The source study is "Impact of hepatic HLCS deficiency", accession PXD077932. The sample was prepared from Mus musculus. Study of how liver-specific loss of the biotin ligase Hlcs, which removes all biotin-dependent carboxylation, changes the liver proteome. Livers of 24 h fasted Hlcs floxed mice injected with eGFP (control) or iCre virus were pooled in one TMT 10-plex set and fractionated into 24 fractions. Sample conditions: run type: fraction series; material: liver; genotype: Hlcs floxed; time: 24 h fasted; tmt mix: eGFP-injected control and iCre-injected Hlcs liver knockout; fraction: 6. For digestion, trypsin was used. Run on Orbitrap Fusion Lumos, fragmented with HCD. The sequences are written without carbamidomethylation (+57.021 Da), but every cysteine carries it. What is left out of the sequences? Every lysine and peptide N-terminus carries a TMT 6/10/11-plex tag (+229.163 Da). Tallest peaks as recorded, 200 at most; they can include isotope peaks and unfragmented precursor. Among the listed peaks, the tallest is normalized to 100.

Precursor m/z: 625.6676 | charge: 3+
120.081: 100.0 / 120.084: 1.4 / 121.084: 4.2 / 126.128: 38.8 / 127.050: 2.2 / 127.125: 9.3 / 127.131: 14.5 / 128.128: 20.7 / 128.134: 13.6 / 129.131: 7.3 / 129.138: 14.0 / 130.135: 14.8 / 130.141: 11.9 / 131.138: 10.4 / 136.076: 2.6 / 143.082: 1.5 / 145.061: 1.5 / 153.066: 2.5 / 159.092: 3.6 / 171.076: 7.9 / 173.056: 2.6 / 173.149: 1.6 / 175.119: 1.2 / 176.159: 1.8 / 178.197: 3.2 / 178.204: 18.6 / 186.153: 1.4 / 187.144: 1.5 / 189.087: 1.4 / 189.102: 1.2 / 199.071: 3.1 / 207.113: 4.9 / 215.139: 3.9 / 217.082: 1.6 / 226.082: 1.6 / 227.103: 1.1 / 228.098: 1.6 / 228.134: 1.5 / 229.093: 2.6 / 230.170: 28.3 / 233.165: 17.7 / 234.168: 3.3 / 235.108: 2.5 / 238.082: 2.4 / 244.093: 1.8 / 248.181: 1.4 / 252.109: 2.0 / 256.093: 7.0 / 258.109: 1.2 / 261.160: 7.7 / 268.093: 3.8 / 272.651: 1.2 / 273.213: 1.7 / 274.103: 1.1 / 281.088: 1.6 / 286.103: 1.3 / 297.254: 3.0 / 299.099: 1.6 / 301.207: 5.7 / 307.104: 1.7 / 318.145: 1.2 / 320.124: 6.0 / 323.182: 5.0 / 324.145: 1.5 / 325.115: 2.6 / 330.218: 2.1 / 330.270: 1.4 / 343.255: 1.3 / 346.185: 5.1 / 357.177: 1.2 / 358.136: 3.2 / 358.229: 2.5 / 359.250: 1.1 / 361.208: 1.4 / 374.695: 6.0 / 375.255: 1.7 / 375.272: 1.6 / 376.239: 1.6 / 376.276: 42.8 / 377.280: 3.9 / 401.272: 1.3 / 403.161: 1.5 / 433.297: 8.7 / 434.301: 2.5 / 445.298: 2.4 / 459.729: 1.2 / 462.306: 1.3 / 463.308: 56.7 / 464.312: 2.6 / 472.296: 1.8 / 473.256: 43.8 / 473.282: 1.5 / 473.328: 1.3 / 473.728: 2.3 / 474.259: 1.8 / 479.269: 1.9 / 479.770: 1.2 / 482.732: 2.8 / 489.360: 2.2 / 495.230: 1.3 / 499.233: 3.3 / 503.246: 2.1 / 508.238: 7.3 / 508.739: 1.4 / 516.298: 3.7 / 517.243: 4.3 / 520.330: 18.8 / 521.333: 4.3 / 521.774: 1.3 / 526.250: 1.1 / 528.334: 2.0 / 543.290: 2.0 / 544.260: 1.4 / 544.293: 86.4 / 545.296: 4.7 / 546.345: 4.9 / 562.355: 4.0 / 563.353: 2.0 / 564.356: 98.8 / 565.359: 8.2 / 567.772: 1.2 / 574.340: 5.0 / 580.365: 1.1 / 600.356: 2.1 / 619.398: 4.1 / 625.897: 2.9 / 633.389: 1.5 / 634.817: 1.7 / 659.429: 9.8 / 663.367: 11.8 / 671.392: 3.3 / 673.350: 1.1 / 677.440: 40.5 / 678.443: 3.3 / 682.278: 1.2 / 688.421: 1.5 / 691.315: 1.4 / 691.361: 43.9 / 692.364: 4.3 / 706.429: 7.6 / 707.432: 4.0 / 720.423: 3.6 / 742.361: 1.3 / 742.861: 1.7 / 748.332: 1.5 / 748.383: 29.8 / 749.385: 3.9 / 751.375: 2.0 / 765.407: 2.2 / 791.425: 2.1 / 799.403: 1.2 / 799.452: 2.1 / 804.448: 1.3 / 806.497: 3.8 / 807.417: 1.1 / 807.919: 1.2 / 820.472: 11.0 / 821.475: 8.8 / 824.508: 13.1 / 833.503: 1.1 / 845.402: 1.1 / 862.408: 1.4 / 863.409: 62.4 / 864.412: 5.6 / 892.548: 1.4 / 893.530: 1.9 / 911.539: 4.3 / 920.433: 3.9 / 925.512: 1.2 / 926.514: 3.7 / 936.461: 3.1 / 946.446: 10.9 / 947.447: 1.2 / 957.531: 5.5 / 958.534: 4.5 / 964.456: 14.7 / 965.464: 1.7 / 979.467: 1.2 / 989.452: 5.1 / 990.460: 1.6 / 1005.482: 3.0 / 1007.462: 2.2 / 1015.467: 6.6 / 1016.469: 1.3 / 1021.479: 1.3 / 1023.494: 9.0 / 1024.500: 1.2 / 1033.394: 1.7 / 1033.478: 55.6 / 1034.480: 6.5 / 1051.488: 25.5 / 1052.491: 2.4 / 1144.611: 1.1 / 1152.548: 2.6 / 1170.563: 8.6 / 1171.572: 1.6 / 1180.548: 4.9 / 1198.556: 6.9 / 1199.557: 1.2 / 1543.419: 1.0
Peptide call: AGDAFGDTSFLTSK
P(correct): 99%
Modifications: only the fixed ones
Backbone bonds with an ion: 13 of 13
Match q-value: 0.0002
Source protein: Cdc42 effector protein 4 (Cdc42ep4, Q9JM96)
Organism: Mus musculus
Measured neutral mass: 1873.981 Da
Annotation:
120.081	imm. F
121.084	imm. F isotope
126.128	reporter
127.125	reporter
127.131	reporter
128.128	reporter
128.134	reporter
129.131	reporter
129.138	reporter
130.135	reporter
130.141	reporter
131.138	reporter
145.061	int(GD-CO)
171.076	int(TS-H2O)
173.056	int(GD)
187.144	int(LT-CO)
189.087	int(TS)
199.071	int(DT-H2O)
207.113	int(SF-CO)
215.139	int(LT)
217.082	int(DT)
230.170	intact tag
233.165	int(FL-CO)
234.168	int(FL-CO) isotope
235.108	int(SF)
244.093	int(GDA)
256.093	int(GDT-H2O)
261.160	int(FL)
273.213	a1
274.103	int(GDT)
301.207	b1
320.124	int(FGD)
330.218	y4-H2O^2+
358.229	b2
359.250	y1-NH3
376.276	y1
377.280	y1 isotope
445.298	y2-H2O
463.308	y2
464.312	y2 isotope
473.256	b3
516.298	a4
544.293	b4
545.296	b4 isotope
546.345	y3-H2O
564.356	y3
565.359	y3 isotope
659.429	y4-H2O
663.367	a5
673.350	b5-H2O
677.440	y4
678.443	y4 isotope
691.361	b5
692.364	b5 isotope
748.383	b6
749.385	b6 isotope
806.497	y5-H2O
824.508	y5
845.402	b7-H2O
863.409	b7
864.412	b7 isotope
893.530	y6-H2O
911.539	y6
936.461	a8
946.446	b8-H2O
947.447	b8-H2O isotope
964.456	b8
965.464	b8 isotope
1023.494	a9
1024.500	a9 isotope
1033.478	b9-H2O
1034.480	b9-H2O isotope
1051.488	b9
1052.491	b9 isotope
1170.563	a10
1171.572	a10 isotope
1180.548	b10-H2O
1198.556	b10
1199.557	b10 isotope